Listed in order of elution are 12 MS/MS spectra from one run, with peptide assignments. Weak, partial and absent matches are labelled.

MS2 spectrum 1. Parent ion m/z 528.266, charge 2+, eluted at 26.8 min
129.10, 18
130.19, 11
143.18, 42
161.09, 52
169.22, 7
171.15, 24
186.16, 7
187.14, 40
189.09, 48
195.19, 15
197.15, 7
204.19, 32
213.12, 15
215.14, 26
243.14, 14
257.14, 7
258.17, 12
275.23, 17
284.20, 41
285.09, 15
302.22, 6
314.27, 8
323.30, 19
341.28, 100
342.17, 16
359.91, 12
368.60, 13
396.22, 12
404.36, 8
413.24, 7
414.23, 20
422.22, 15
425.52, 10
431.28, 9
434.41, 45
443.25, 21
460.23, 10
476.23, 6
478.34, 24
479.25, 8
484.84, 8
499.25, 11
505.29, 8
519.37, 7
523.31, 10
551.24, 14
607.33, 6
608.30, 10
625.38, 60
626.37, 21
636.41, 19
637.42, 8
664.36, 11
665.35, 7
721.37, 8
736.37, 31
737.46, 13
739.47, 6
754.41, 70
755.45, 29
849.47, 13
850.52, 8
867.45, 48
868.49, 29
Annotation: 129.10 [y1-H2O], 161.09 [a2], 171.15 [b2-H2O], 186.16 [y2-H2O], 187.14 [y2-NH3], 189.09 [b2], 204.19 [y2], 284.20 [b3-H2O], 302.22 [b3], 323.30 [y3-H2O], 341.28 [y3], 413.24 [b4-H2O], 431.28 [b4], 434.41 [y7(2+)], 478.34 [y4], 479.25 [y4 isotope], 484.84 [y8(2+)], 519.37 [prec-H2O(2+)], 607.33 [y5-H2O], 608.30 [y5-NH3], 625.38 [y5], 626.37 [y5 isotope], 754.41 [y6], 755.45 [y6 isotope], 849.47 [y7-H2O], 867.45 [y7], 868.49 [y7 isotope]
Likeliest peptide: STLEFHHGK (0.99)

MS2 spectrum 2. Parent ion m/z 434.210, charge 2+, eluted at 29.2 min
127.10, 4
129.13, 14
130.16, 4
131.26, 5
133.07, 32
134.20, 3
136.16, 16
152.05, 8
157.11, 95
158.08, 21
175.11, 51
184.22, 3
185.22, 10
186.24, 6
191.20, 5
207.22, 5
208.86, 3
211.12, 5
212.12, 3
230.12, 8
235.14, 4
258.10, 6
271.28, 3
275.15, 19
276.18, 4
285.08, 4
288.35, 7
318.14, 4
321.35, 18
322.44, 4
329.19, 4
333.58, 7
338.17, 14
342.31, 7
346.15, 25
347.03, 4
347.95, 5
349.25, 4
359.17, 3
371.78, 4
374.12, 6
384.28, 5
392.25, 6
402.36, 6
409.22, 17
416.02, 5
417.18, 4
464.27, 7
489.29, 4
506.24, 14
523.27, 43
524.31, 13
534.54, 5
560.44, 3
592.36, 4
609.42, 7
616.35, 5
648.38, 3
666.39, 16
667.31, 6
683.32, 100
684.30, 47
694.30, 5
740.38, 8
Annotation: 136.16 [immonium Y], 157.11 [a2], 175.11 [y1], 185.22 [b2], 338.17 [y2], 409.22 [y3], 506.24 [y4-NH3], 523.27 [y4], 524.31 [y4 isotope], 683.32 [y5], 684.30 [y5 isotope]
Likeliest peptide: ALC(cam)NAYR (0.95)

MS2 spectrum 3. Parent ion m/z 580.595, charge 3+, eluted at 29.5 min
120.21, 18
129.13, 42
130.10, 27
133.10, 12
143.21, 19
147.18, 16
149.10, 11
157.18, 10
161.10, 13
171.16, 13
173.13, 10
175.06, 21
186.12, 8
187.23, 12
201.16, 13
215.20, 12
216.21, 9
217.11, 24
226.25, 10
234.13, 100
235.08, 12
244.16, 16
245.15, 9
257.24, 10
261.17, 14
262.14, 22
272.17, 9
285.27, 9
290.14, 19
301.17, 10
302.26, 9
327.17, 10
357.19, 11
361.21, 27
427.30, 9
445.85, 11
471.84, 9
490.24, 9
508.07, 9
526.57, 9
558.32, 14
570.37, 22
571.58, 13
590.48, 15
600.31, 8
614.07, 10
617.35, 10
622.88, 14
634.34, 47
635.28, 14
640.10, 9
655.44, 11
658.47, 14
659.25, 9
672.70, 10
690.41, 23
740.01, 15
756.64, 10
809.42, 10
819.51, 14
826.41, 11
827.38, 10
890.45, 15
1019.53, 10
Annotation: 120.21 [immonium F], 129.13 [y1-H2O], 147.18 [y1], 234.13 [a2], 244.16 [b2-H2O or y2-NH3], 261.17 [y2], 262.14 [b2], 361.21 [b3], 445.85 [y8(2+)], 590.48 [y10(2+)], 634.34 [y5], 635.28 [y5 isotope], 690.41 [y12(2+)], 740.01 [y13(2+)], 819.51 [y7], 890.45 [y8], 1019.53 [y9]
Likeliest peptide: NFVAEC(cam)EAGKPEM(ox)NK (0.99)

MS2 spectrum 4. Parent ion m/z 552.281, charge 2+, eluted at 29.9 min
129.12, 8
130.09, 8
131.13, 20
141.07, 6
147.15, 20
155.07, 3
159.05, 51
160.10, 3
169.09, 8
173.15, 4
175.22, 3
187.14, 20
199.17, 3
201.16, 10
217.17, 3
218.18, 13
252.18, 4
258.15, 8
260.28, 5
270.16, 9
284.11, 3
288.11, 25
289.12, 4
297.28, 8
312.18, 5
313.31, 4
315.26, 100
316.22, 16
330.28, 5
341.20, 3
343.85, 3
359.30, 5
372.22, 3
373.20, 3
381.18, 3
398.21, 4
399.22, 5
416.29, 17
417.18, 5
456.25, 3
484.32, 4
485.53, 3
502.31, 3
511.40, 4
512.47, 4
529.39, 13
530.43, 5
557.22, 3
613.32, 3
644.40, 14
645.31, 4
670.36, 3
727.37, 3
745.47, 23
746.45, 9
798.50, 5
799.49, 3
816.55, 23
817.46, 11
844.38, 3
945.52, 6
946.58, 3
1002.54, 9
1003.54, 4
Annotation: nothing assigned
Likeliest peptide: no peptide assigned

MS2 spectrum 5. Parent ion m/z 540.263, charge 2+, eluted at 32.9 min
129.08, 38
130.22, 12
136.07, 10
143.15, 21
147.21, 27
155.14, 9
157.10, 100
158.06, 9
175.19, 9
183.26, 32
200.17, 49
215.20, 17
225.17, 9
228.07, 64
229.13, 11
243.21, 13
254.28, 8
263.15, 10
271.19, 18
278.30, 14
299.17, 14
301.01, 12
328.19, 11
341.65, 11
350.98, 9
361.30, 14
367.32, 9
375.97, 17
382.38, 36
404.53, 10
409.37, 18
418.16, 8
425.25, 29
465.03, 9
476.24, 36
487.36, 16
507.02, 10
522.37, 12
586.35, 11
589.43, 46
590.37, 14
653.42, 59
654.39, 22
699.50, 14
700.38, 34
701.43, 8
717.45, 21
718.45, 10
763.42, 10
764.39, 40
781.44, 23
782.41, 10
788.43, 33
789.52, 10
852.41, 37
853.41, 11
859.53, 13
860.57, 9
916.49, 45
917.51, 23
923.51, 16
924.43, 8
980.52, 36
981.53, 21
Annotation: 129.08 [a2 or y1-H2O], 147.21 [y1], 157.10 [b2], 200.17 [a3], 228.07 [b3], 271.19 [a4], 278.30 [y2], 299.17 [b4], 409.37 [b5-H2O], 425.25 [y3], 522.37 [b6-H2O], 653.42 [y5], 654.39 [y5 isotope], 763.42 [y6-H2O], 764.39 [y6-NH3], 781.44 [y6], 782.41 [y6 isotope], 852.41 [y7], 853.41 [y7 isotope], 916.49 [b9-NH3], 917.51 [b9-NH3 isotope], 923.51 [y8], 924.43 [y8 isotope], 980.52 [y9], 981.53 [y9 isotope]
Likeliest peptide: VGAAQIDM(ox)MK (0.85); VGAAQIDMM(ox)K (0.10)
The peaks do not settle the modification site.

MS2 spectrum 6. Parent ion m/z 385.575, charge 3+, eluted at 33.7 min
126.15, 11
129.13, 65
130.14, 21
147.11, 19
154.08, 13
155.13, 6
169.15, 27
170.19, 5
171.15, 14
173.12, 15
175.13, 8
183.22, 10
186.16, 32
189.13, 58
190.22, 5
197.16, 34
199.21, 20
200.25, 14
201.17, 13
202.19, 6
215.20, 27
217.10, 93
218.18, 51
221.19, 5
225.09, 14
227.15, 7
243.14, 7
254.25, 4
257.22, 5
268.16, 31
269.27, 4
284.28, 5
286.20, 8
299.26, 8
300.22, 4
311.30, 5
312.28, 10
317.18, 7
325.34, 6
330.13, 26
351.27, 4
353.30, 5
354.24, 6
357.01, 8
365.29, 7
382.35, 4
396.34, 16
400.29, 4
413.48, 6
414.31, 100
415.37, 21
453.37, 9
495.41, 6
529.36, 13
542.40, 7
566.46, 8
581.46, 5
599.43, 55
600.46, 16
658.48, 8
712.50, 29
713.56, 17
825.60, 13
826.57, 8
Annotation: 129.13 [y1-H2O], 147.11 [y1], 173.12 [a2], 183.22 [b2-H2O], 218.18 [y2], 299.26 [y3-H2O], 312.28 [b3-H2O], 317.18 [y3], 330.13 [b3], 357.01 [y7(2+)], 396.34 [y4-H2O], 413.48 [y8(2+)], 414.31 [y4], 415.37 [y4 isotope], 542.40 [y5], 599.43 [y6], 600.46 [y6 isotope], 712.50 [y7], 713.56 [y7 isotope], 825.60 [y8], 826.57 [y8 isotope]
Likeliest peptide: LSELLGKPVAK (0.99)

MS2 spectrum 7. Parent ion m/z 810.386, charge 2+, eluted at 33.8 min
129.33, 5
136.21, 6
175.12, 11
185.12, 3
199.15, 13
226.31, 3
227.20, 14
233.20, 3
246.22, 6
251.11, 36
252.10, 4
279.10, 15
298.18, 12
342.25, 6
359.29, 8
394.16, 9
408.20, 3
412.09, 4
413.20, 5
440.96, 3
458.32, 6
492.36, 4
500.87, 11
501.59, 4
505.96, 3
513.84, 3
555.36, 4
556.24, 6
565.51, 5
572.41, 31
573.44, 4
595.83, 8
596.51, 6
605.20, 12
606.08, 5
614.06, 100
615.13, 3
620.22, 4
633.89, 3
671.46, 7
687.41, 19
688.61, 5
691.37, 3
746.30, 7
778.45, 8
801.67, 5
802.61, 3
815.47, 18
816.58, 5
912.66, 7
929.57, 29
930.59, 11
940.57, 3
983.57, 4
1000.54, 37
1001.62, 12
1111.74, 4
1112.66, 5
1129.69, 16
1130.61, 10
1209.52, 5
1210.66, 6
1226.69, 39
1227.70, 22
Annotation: 136.21 [immonium Y], 175.12 [y1], 246.22 [y2], 251.11 [a2], 279.10 [b2], 342.25 [y3-NH3], 359.29 [y3], 394.16 [b3], 458.32 [y4], 500.87 [y9(2+)], 555.36 [y5-NH3], 565.51 [y10(2+)], 572.41 [y5], 573.44 [y5 isotope], 614.06 [y11(2+)], 620.22 [b5], 671.46 [y12(2+)], 687.41 [y6], 688.61 [y6 isotope], 691.37 [b6], 815.47 [y7], 816.58 [y7 isotope], 929.57 [y8], 930.59 [y8 isotope], 983.57 [y9-NH3], 1000.54 [y9], 1001.62 [y9 isotope], 1111.74 [y10-H2O], 1112.66 [y10-NH3], 1129.69 [y10], 1130.61 [y10 isotope], 1226.69 [y11], 1227.70 [y11 isotope]
Likeliest peptide: DYDPEANKDNVLAR (0.99)

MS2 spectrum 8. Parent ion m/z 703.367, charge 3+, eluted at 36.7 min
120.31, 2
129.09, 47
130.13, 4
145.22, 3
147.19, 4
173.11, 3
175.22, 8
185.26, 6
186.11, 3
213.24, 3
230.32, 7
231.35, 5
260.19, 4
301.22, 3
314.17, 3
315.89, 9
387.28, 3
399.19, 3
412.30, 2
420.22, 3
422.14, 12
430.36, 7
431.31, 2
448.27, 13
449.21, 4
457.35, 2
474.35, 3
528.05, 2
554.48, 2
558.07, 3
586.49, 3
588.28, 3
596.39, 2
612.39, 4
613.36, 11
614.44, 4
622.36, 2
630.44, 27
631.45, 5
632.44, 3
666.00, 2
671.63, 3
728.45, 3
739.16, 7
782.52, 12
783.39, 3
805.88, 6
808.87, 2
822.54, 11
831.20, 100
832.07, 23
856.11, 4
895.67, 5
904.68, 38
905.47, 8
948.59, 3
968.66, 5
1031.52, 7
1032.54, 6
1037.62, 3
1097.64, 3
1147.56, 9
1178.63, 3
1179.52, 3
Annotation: 145.22 [a2], 173.11 [b2], 175.22 [y1], 301.22 [b3], 315.89 [y5(2+)], 430.36 [b4-H2O], 448.27 [b4], 449.21 [b4 isotope], 558.07 [y10(2+)], 612.39 [y5-H2O], 630.44 [y5], 631.45 [y5 isotope], 728.45 [y6-NH3], 739.16 [y13(2+)], 782.52 [y14(2+)], 831.20 [y15(2+)], 904.68 [y16(2+)], 968.66 [y17(2+)], 1147.56 [b11-NH3]
Likeliest peptide: ATKFPSFSQGLAQDPTTRR (0.90)

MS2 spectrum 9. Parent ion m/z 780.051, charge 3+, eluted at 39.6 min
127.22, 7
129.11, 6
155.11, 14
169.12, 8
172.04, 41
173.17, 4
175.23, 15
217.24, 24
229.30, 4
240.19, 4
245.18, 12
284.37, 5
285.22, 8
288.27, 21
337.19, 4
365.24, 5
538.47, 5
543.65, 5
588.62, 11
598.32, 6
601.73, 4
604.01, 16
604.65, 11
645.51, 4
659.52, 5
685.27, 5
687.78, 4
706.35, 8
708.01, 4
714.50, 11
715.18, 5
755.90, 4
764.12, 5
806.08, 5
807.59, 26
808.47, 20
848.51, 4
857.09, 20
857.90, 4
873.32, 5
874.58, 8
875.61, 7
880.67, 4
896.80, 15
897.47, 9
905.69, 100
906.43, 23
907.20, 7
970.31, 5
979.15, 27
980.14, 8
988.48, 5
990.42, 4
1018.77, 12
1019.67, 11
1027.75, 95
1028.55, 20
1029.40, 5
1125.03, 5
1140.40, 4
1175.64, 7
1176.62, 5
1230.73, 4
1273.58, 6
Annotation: 155.11 [b2-NH3], 172.04 [b2], 175.23 [y1], 285.22 [b3], 288.27 [y2], 365.24 [b4-NH3], 588.62 [y9(2+)], 604.01 [y15(3+)], 714.50 [y11(2+)], 764.12 [y12(2+)], 807.59 [y13(2+)], 857.09 [y14(2+)], 896.80 [b16(2+) or y15-H2O(2+)], 905.69 [y15(2+)], 979.15 [y16(2+)], 1018.77 [y17-H2O(2+)], 1027.75 [y17(2+)], 1175.64 [y9], 1176.62 [y9 isotope], 1273.58 [y10-NH3]
Likeliest peptide: GNLPFPVSVHDEENTREELR (0.99)

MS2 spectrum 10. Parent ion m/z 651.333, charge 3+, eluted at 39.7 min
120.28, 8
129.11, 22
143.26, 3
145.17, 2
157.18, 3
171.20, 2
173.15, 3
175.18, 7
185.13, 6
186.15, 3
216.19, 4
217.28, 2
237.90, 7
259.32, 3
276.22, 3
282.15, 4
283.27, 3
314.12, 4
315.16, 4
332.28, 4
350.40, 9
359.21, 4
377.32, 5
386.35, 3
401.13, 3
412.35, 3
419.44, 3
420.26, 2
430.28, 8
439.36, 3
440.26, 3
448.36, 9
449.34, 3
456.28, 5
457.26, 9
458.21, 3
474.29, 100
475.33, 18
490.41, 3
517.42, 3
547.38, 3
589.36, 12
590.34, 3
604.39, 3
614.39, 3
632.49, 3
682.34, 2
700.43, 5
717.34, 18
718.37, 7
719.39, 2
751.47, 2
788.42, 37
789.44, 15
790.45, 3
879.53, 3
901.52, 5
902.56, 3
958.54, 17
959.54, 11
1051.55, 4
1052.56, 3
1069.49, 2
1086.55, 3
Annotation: 145.17 [a2], 157.18 [y1-H2O], 173.15 [b2], 175.18 [y1], 276.22 [y2], 350.40 [y6-H2O(2+)], 377.32 [y3], 430.28 [b4-H2O], 448.36 [b4], 449.34 [b4 isotope], 456.28 [y4-H2O], 457.26 [y4-NH3], 458.21 [y4-NH3 isotope], 474.29 [y4], 475.33 [y4 isotope], 589.36 [y5], 590.34 [y5 isotope], 604.39 [a6], 614.39 [b6-H2O], 632.49 [b6], 717.34 [y6], 718.37 [y6 isotope], 751.47 [a7], 788.42 [y7], 789.44 [y7 isotope], 901.52 [y8], 902.56 [y8 isotope], 958.54 [y9], 959.54 [y9 isotope], 1051.55 [b10], 1052.56 [b10 isotope], 1086.55 [y10]
Likeliest peptide: ATKFPSFSQGLAQDPTTR (0.99)

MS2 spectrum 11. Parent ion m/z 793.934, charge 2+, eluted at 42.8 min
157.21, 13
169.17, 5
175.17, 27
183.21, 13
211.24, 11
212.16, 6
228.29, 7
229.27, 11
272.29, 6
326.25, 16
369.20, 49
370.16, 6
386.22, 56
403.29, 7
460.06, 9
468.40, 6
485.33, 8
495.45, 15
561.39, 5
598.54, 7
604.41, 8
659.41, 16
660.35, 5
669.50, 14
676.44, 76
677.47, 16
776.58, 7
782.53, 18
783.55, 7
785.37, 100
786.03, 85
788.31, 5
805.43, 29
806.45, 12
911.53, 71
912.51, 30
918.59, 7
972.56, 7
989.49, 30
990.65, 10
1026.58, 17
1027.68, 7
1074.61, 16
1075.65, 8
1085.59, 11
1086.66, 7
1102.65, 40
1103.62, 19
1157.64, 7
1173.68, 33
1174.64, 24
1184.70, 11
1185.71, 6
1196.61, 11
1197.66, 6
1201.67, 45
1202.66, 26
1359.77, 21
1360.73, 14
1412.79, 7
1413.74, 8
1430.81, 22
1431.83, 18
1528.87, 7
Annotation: 157.21 [y1-H2O], 175.17 [y1], 211.24 [b2-NH3], 228.29 [b2], 272.29 [y3-NH3], 369.20 [y4-NH3], 370.16 [y4-NH3 isotope], 386.22 [y4], 403.29 [b7(2+)], 460.06 [b8(2+)], 468.40 [y5-NH3], 485.33 [y5], 495.45 [b9(2+)], 561.39 [b5], 598.54 [y6], 659.41 [b6-NH3], 660.35 [b6-NH3 isotope], 669.50 [y7], 676.44 [b6], 677.47 [b6 isotope], 782.53 [y8], 783.55 [y8 isotope], 785.37 [prec-H2O(2+)], 788.31 [b7-NH3], 805.43 [b7], 806.45 [b7 isotope], 911.53 [y9], 912.51 [y9 isotope], 918.59 [b8], 972.56 [b9-NH3], 989.49 [b9], 990.65 [b9 isotope], 1026.58 [y10], 1027.68 [y10 isotope], 1074.61 [a10], 1085.59 [b10-NH3], 1086.66 [b10-NH3 isotope], 1102.65 [b10], 1103.62 [b10 isotope], 1173.68 [a11], 1184.70 [b11-NH3], 1185.71 [b11-NH3 isotope], 1196.61 [y12], 1197.66 [y12 isotope], 1201.67 [b11], 1202.66 [b11 isotope], 1359.77 [y13], 1360.73 [y13 isotope], 1413.74 [y14-NH3], 1430.81 [y14], 1431.83 [y14 isotope]
Likeliest peptide: RAYGIDEIALVPGGR (0.99)

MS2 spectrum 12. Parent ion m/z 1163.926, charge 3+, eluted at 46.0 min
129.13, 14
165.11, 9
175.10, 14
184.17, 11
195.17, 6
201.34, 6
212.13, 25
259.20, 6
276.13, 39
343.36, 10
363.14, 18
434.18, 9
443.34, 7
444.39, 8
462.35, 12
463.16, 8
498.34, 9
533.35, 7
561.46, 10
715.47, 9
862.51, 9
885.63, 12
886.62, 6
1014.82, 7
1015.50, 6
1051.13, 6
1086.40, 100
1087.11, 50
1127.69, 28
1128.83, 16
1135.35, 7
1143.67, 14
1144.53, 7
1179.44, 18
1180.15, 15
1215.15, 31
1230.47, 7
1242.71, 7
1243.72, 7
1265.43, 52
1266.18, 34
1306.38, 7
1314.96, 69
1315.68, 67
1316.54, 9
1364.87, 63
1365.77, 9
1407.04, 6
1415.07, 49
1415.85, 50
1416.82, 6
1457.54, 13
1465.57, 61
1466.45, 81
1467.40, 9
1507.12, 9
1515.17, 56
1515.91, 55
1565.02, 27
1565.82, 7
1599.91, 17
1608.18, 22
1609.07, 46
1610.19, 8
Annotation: 175.10 [y1], 259.20 [b2-NH3], 276.13 [b2], 363.14 [b3], 443.34 [y8(2+)], 462.35 [b4], 533.35 [a5], 561.46 [b5], 715.47 [y6], 862.51 [b8], 885.63 [y8], 886.62 [y8 isotope], 1015.50 [y18(2+)], 1086.40 [y20(2+)], 1127.69 [y10], 1128.83 [y10 isotope], 1143.67 [y21(2+)], 1179.44 [y22(2+)], 1242.71 [y11], 1265.43 [y24(2+)], 1314.96 [y25(2+)], 1415.07 [y27(2+)], 1465.57 [y28(2+)], 1515.17 [y29(2+)], 1608.18 [y31(2+)]
Likeliest peptide: M(ox)KSVVTTVVTAADAAGRFPSQNDLEAVQGNIQR (0.99)

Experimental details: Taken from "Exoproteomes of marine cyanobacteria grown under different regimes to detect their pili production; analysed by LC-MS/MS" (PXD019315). Sample origin: Synechococcus sp. The study asks whether a type IV pilus helps marine picocyanobacteria stay suspended in the water column. Exoproteomes and cellular proteomes of wild-type Synechococcus sp. WH7803 were compared with a pili deletion mutant grown in ASW medium under optimal conditions. Culture supernatants filtered (0.22 µm) and TCA-precipitated; cell pellets in LDS buffer; short SDS-PAGE, in-gel trypsin digestion; nanoLC (Ultimate 3000) Orbitrap Fusion MS/MS; MaxQuant LFQ. Recorded for this sample: strain: WH7803; genotype: wild type; medium: ASW medium. Digest: trypsin. Tandem mass spectra were obtained on Orbitrap Fusion by means of HCD fragmentation. The fragment scans are low resolution (about ±0.5 m/z).